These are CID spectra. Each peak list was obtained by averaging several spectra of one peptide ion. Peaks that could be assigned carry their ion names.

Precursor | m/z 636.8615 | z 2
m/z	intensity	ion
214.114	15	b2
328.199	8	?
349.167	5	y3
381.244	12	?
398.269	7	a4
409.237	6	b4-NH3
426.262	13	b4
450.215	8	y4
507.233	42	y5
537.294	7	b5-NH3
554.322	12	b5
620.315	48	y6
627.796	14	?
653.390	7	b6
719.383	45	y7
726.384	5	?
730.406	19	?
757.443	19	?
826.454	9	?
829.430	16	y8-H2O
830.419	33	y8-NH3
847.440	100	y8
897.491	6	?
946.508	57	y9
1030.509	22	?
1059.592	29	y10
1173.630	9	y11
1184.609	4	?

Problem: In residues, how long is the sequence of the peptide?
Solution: It contains 12 residues.

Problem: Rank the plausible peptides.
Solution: VNLVQVLGTDSK
Posterior probability: 99%
Close rivals: none found